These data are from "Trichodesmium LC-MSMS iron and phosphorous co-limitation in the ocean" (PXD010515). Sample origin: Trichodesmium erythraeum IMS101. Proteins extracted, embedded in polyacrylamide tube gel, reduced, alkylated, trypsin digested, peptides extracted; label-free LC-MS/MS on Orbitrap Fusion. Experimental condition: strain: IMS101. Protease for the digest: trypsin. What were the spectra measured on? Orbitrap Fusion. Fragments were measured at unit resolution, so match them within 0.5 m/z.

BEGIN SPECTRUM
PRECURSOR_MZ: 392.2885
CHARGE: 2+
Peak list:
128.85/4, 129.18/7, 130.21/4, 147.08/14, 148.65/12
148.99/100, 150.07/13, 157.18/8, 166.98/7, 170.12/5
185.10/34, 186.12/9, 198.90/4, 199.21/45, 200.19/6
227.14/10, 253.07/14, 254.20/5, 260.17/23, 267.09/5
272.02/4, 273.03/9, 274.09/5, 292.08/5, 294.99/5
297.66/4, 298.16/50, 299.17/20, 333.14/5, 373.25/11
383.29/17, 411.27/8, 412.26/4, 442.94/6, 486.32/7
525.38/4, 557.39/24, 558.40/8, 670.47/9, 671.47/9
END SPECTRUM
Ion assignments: 147.08 [y1]; 199.21 [a2]; 227.14 [b2]; 260.17 [y2]; 298.16 [b3]; 373.25 [y3]; 411.27 [b4]; 486.32 [y4]; 557.39 [y5]; 558.40 [y5 isotope]; 670.47 [y6]
Ranked matches:
  ILALLIK [0.99]
Mods: none | Molecular formula: C39H74N8O8 | Calculated mass: 782.5630 Da | Intensity explained: 39% | Backbone bonds with an ion: 6 of 6 | From protein: Protein splicing site (Tery_1543, Q115K1) | Protein's organism: Trichodesmium erythraeum | Observed mass: 782.562 Da